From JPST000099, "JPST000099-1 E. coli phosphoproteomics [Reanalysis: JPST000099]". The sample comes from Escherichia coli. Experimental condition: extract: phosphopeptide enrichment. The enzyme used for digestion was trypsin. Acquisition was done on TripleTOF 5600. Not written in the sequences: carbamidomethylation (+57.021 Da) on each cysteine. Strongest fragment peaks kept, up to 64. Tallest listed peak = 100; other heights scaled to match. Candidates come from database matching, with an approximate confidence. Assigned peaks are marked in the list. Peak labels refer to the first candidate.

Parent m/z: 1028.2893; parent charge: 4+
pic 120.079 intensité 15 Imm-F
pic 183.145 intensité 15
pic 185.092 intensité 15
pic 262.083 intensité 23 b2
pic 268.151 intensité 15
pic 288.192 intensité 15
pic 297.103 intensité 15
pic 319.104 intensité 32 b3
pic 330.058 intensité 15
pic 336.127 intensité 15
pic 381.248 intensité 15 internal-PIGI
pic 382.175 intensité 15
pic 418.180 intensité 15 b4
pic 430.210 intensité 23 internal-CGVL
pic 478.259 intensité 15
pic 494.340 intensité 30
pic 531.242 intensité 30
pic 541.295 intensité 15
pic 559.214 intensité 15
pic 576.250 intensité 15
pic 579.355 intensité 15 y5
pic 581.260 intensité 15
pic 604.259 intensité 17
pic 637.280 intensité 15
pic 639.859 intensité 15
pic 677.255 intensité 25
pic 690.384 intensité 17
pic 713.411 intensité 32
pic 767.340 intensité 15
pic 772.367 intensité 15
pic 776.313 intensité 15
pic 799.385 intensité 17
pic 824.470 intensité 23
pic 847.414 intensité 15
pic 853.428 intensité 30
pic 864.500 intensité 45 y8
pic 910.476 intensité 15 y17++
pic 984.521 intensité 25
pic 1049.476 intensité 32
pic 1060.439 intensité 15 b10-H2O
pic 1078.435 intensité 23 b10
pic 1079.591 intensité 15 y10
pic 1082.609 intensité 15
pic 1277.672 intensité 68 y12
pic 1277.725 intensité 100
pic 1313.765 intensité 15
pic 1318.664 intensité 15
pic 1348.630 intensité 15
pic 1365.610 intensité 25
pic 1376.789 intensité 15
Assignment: TCGVLSEDDTFGTITIAEPIGIICGIVPTTNPTSTAIFK
Probability correct: 60%